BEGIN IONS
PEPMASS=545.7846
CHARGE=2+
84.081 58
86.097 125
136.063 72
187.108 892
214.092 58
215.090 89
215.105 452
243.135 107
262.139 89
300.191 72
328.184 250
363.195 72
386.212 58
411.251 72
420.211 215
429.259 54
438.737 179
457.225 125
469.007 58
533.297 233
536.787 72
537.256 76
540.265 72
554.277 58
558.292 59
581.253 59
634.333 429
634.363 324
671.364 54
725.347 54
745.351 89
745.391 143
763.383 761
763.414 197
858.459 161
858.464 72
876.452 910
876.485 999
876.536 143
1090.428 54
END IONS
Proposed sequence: DVLETLGTDK 99%
Error: -0.7 ppm
Intensity explained: 65%
Backbone bonds with an ion: 6 of 9
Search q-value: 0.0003
Source protein: UPF0301 protein YqgE (yqgE, Q8XCW1)
Position in protein: 110-119
Protein's organism: Escherichia coli
Neutral mass: 1089.555 Da
Residues whose order the peaks leave open: D1-V2, G7-T8, D9-K10
Marked peaks: 84.081 immonium K-NH3, 86.097 immonium L/I, 187.108 a(2), 215.105 b(2), 243.135 internal LE, 262.139 y(2), 300.191 a(3), 328.184 b(3), 420.211 y(4), 438.737 y(8) 2+, 457.225 b(4), 533.297 y(5), 536.787 prec-H2O 2+, 540.265 b(5)-H2O, 634.333 y(6), 671.364 b(6), 763.383 y(7), 858.459 y(8)-H2O, 876.452 y(8)

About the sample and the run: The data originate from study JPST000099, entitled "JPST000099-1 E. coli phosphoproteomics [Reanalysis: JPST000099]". The sample is from Escherichia coli. Recorded for this sample: extract: phosphopeptide enrichment. Digestion was done with trypsin. Spectra were acquired on TripleTOF 5600.